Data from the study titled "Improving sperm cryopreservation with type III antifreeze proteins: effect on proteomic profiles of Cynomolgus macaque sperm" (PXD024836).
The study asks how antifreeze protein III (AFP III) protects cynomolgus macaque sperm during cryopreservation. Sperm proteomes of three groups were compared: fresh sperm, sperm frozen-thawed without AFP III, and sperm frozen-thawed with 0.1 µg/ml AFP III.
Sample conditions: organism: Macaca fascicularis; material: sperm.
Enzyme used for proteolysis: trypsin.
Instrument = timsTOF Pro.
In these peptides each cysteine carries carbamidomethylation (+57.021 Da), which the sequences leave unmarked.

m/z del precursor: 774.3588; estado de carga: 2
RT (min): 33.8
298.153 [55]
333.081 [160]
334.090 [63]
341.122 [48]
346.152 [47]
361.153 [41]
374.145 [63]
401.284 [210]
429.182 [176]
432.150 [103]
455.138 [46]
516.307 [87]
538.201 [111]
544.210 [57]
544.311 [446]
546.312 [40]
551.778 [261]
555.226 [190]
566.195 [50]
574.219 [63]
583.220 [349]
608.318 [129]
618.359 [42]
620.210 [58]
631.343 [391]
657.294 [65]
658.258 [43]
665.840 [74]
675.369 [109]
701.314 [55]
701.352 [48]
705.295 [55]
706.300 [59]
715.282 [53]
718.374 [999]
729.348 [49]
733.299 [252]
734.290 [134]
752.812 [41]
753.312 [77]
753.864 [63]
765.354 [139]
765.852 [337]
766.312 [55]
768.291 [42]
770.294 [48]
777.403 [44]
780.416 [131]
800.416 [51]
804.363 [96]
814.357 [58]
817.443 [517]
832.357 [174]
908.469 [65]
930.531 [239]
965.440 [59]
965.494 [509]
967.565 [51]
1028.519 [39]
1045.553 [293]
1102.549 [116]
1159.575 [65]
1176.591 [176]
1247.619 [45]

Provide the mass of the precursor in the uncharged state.
First m/z − 1.00728, then × 2: 1546.703 Da.

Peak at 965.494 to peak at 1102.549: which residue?
Delta = 137.055; match: histidine (H) (residue mass 137.059).

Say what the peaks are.
y3 +LLR at 401.284 | y4 +D at 516.307 | y6 +YT at 780.416 | y7 +Q at 908.469 | y8 +G at 965.494 | y9 +H at 1102.549 | y9++ at 551.778 | y10++ +I at 608.318 | y11++ +D at 665.840 | b3 +CGD at 333.081 | b5 +IH at 583.220 | b7 +GQ at 768.291 | b10++ +YTD at 574.219 | a5 at 555.226 | prec-H2O++ at 765.354 | prec-NH3++ at 765.852

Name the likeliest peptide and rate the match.
CGDIHGQYTDLLR (high)

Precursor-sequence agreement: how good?
The calculated m/z equals 774.3672; accordingly, the error equals -10.8 ppm.